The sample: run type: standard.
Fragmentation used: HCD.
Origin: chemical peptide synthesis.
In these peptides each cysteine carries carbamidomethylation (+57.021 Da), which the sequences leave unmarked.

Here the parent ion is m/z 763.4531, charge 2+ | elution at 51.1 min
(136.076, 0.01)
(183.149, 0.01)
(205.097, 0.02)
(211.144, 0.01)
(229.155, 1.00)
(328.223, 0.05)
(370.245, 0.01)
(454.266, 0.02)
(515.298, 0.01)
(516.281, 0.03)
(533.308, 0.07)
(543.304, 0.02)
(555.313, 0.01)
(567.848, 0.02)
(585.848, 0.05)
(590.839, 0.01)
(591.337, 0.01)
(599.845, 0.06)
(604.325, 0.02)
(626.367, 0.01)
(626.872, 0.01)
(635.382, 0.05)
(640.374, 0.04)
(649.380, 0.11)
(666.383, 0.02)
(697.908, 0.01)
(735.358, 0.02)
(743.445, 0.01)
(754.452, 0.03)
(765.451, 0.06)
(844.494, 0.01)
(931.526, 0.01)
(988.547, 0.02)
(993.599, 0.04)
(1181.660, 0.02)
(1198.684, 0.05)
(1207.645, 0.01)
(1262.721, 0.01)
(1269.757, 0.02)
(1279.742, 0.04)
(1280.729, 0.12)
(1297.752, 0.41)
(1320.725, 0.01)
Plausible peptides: {"QKLYPLTSGPIVPI": 0.99}
PTMs: none; Calculated mass: 1524.8916 Da; Bond coverage: 11 of 13
Peaks accounted for: 229.155 [y2]; 1297.752 [b12]; 1280.729 [b12-NH3]; 649.380 [b12++]; 533.308 [b4]; 599.845 [b11++]; 765.451 [y8-H2O]; 328.223 [y3]; 1198.684 [b11]; 1279.742 [b12-H2O]; 993.599 [y10]; 640.374 [b12-H2O++]; 516.281 [b4-NH3]; 754.452 [p-H2O++]; 543.304 [b10++]; 988.547 [b9]; 1269.757 [y12]; 1181.660 [b11-NH3]; 370.245 [b3]; 591.337 [b11-NH3++]; 590.839 [b11-H2O++]; 844.494 [b7]; 515.298 [b4-H2O]; 211.144 [y2-H2O]; 697.908 [b13++]; 136.076 [imm. Y]; 743.445 [b6]; 931.526 [b8]